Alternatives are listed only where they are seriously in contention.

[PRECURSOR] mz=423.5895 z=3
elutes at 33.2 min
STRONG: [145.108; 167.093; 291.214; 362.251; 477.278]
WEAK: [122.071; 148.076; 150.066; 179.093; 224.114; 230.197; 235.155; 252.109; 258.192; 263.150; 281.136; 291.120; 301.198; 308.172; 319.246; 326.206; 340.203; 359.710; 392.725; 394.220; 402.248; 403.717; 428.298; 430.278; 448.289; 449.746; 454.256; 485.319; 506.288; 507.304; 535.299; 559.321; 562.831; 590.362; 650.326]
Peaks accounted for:
145.11: whole tag
224.11: int. GH(cam)-CO
230.20: a1
252.11: int. GH(cam)
258.19: b1
291.21: y1
308.17: int. H(cam)L
340.20: b5^2
362.25: y2
392.73: y5^2
428.30: b3
449.75: y7^2
454.26: b7^2
477.28: y3
485.32: b4
506.29: y8^2
590.36: y4
Proposed sequence: (itraq4)-ILGGH(cam)LDAK(itraq4)
Estimated probability: 90%
Mods: an iTRAQ 4-plex tag on the N-terminus, carbamidomethylation on H5 and an iTRAQ 4-plex tag on K9
Molecular formula: C51[13C]6H97N15[15N]2O15
Theoretical neutral mass: 1267.7492 Da
Precursor error: -2.0 ppm
Share of listed intensity explained: 56%
Bond coverage: 8 of 8
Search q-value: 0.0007
Neutral mass: 1267.747 Da
Order not shown by the fragments: none

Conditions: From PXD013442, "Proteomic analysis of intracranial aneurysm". Sample source (organism): Homo sapiens. Sample details: material: brain vessel tissue; groups in itraq mix: control and three intracranial aneurysm subgroups (pooled). Digest: trypsin. Instrument used: LTQ Orbitrap. Fragmentation used: HCD.